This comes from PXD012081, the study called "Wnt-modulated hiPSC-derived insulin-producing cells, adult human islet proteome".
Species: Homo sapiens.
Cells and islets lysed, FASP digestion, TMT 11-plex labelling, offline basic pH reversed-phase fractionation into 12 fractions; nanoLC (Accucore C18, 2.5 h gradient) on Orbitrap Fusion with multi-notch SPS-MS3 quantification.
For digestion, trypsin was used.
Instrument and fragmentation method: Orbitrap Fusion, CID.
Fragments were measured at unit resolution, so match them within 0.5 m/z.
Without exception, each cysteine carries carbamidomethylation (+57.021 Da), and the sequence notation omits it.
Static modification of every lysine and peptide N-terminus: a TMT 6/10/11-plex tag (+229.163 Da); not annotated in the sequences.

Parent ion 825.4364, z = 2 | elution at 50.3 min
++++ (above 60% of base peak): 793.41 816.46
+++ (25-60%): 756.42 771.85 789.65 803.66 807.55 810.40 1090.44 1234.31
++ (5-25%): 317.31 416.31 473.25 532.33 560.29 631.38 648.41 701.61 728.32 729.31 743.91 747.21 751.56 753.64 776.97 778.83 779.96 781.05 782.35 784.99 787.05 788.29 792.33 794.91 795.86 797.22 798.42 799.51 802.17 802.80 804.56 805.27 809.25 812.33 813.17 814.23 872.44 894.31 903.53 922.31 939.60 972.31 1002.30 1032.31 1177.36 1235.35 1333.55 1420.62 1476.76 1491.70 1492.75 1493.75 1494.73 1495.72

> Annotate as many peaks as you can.
y5 (648.41), y6 +V (747.21), y7 +F (894.31), y9 +PV (1090.44), y10 +S (1177.36), y11 +G (1234.31), y12 +V (1333.55), b1 +S (317.31), b2 +V (416.31), b3 +G (473.25), b4 +S (560.29), b6 +PV (756.42), b7 +F (903.53), b8 +V (1002.30), y5-NH3 (631.38), a4 (532.33), a6 (728.32), parent-H2O^2 (816.46), y11 13C (1235.35)

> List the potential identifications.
{"SVGSPVFVCQANR": "99%"}